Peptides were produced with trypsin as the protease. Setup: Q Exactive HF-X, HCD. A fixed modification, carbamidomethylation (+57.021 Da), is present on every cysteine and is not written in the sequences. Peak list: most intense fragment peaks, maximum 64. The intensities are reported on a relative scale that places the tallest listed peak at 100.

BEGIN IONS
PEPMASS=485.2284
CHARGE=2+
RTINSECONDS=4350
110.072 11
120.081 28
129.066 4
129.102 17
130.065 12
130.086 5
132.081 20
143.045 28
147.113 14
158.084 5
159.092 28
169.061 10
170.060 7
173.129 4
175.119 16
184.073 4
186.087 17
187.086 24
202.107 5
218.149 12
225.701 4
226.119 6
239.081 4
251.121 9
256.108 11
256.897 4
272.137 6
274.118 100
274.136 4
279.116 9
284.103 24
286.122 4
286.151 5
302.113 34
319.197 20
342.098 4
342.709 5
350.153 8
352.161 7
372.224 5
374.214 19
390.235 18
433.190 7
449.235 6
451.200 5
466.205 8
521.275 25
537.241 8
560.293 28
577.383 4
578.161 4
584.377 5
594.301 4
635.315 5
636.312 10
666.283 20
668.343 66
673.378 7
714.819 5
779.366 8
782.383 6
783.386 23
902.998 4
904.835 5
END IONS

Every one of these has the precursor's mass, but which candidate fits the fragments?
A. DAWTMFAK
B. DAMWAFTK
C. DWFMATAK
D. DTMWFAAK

DWFMATAK, labeled C. Counting the matched b and y ions gives 3 for A, 2 for B, 7 for C and 2 for D.

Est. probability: 0.99
Explained peaks: 147.113 [y1], 218.149 [y2], 319.197 [y3], 390.235 [y4], 521.275 [y5], 668.343 [y6], 302.113 [b2], 129.102 [y1-H2O], 130.086 [y1-NH3], 372.224 [y4-H2O], 284.103 [b2-H2O], 274.118 [a2], 251.121 [int FM-CO], 279.116 [int FM], 350.153 [int FMA], 451.200 [int FMAT], 120.081 [immonium F], 159.092 [immonium W]